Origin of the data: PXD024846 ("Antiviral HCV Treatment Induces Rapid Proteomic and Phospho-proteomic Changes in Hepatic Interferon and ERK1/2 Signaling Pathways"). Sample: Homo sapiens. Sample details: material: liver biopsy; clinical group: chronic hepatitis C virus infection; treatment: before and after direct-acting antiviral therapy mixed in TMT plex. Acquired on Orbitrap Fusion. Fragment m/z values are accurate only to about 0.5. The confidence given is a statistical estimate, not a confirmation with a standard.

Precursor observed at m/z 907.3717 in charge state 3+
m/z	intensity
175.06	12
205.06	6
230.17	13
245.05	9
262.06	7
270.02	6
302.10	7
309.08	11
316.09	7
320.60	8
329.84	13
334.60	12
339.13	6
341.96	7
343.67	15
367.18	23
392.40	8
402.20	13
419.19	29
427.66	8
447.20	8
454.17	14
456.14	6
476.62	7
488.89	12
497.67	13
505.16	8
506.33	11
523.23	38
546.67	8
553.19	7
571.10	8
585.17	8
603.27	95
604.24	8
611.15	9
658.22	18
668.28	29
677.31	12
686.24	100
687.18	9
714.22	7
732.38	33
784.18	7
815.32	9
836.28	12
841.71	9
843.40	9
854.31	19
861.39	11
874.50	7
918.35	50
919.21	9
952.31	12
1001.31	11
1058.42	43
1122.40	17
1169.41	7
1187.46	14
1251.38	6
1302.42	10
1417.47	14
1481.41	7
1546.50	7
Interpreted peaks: y1 +R 175.06; y3 +PF 419.19; y4 +S 506.33; y5 +P 603.27; y6 +E 732.38; y7 +E 861.39; y8 +G 918.35; y10 +GM[Oxidation] 1122.40; y11 +E 1251.38; y13 +DD 1481.41; b1 +[TMT6plex]-H 367.18; b2 +S 454.17; b4 +S[Phospho]Y 784.18; b6 +PA 952.31; b6++ 476.62; b7++ +G 505.16; y3-NH3 402.20; y5-H2O 585.17; y6-H2O 714.22; y7-H2O 843.40; b3-H3PO4 523.23; b3-H3PO4++ 262.06; b4-H3PO4++ 343.67; b5-H3PO4++ 392.40; b6-H3PO4 854.31; b6-H3PO4++ 427.66; b7-H3PO4++ 456.14; b9-H3PO4++ 571.10; a1 339.13; b11-H3PO4++ or b4-H3PO4 686.24; y5 13C 604.24; y8 13C 919.21
Proposed peptides: {"[TMT6plex]-HSS[Phospho]YPAGTEDDEGM[Oxidation]GEEPSPFR": "85%", "[TMT6plex]-HS[Phospho]SYPAGTEDDEGM[Oxidation]GEEPSPFR": "10%"}
Matched intensity: 63%; Species: Homo sapiens; Order not fixed by the main ion series: S3-Y4, P5-A6, T8-E9, G13-M14, P20-F21